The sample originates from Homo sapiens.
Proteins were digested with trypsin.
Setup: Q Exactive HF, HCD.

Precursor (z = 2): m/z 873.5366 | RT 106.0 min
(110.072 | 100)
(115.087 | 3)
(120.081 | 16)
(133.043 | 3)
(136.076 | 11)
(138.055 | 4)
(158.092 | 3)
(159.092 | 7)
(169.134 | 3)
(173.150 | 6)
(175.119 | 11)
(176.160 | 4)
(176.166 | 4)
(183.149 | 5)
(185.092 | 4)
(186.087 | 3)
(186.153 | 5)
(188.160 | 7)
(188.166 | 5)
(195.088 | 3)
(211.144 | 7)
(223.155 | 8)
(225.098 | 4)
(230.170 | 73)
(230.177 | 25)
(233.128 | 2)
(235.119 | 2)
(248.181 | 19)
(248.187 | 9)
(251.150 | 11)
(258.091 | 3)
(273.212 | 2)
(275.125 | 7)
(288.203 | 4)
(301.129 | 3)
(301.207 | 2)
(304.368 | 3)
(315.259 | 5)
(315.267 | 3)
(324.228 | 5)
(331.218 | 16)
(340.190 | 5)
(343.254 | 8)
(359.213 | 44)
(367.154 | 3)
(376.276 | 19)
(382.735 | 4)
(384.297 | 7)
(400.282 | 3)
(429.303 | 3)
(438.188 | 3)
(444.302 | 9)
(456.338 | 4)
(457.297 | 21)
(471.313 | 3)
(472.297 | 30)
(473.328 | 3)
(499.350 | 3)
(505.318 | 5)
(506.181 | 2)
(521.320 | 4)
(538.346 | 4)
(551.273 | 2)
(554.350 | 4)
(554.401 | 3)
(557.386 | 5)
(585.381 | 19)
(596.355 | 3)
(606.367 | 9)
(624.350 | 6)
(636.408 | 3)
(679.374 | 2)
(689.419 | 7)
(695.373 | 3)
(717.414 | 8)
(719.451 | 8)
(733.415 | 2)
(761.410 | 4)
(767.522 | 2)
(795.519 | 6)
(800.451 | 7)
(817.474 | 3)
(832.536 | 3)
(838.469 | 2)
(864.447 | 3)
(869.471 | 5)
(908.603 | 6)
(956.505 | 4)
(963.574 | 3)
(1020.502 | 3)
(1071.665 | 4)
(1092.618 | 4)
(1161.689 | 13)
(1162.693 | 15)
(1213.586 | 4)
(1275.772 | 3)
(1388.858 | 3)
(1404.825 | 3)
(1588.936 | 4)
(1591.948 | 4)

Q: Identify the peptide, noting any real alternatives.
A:
* [TMT6plex]-ELLPLIYHHLLR (high)

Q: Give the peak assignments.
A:
110.072,imm(H)
230.170,tag ion
359.213,b1
472.297,b2
585.381,b3
331.218,a1
1162.693,y9 M+1
1161.689,y9
136.076,imm(Y)
175.119,y1
444.302,a2
908.603,b6
795.519,b5
624.350,PLIYH internal
557.386,a3
324.228,LLP internal
538.346,y4
1071.665,b7
288.203,y2
761.410,PLIYHH internal
521.320,y4-NH3
158.092,y1-NH3
438.188,YHH internal
838.469,y6
767.522,a5
551.273,IYHH internal

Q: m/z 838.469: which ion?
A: For m/z 838.469, the assignment is y6: the last 6 residues (YHHLLR), charge 1+.